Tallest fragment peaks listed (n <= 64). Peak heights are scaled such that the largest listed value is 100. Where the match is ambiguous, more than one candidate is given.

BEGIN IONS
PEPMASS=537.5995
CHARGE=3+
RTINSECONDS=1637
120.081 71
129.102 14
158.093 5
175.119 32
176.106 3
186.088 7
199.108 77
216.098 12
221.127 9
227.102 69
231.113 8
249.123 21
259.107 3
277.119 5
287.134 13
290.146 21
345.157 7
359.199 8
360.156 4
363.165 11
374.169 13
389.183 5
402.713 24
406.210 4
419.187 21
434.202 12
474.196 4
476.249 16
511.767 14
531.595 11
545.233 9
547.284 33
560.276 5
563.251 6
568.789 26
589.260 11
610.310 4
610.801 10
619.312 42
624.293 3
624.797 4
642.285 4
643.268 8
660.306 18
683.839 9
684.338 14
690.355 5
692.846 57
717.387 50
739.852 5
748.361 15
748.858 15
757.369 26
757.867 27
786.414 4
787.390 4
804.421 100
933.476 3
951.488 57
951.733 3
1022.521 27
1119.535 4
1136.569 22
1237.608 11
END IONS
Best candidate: PEFTNAFSGLKEDR (confidence 99%)
Modifications: none
Chemical formula: C71H107N19O24
Backbone bonds with an ion: 12 of 13
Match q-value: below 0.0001
Source protein: Rubrerythrin diiron-binding domain-containing protein (Amuc_2056, B2UP95)
Observed mass: 1609.777 Da
Order not shown by the fragments: G9-L10
Labelled peaks: 120.081 -> Imm-F, 158.093 -> y1-NH3, 175.119 -> y1, 186.088 -> NA internal, 199.108 -> a2, 216.098 -> TN internal, 221.127 -> FT-CO internal, 227.102 -> b2, 231.113 -> FT-H2O internal, 249.123 -> FT internal, 259.107 -> EF-H2O internal, 277.119 -> EF internal, 287.134 -> TNA internal, 290.146 -> y2, 345.157 -> FTN-H2O internal, 359.199 -> y6²⁺, 363.165 -> FTN internal, 374.169 -> b3, 402.713 -> y7²⁺, 419.187 -> y3, 434.202 -> FTNA internal, 476.249 -> y8²⁺, 511.767 -> y9²⁺, 531.595 -> p-H2O³⁺, 547.284 -> y4, 560.276 -> y10-NH3²⁺, 568.789 -> y10²⁺, 589.260 -> b5, 610.310 -> y11-H2O²⁺, 610.801 -> y11-NH3²⁺, 619.312 -> y11²⁺, 642.285 -> b6-H2O, 643.268 -> b6-NH3, 660.306 -> b6, 683.839 -> y12-H2O²⁺, 684.338 -> y12-NH3²⁺, 692.846 -> y12²⁺, 717.387 -> y6, 748.361 -> y13-H2O²⁺, 748.858 -> y13-NH3²⁺, 757.369 -> y13²⁺, 757.867 -> y13²⁺ isotope, 786.414 -> y7-H2O, 787.390 -> y7-NH3, 804.421 -> y7, 933.476 -> y8-H2O, 951.488 -> y8, 1022.521 -> y9, 1119.535 -> y10-NH3, 1136.569 -> y10, 1237.608 -> y11

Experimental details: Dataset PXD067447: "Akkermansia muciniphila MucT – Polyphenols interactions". Sample organism: Akkermansia muciniphila ATCC BAA-835. The study examines how the gut bacterium Akkermansia muciniphila MucT adapts at the proteome level to dietary proanthocyanidins, with attention to iron acquisition and xenosiderophore uptake. Cultures were grown in basal medium with cranberry PACs, grape skin PACs, urolithin A or a vehicle control, in triplicate, and harvested after 12 and 21 hours. Conditions of this sample: strain: MucT (ATCC BAA-835); material: cells; medium: basal medium; treatment: vehicle control; time: 12 h. The protease used was trypsin. Instrument: Orbitrap Exploris 480 (fragmentation by HCD).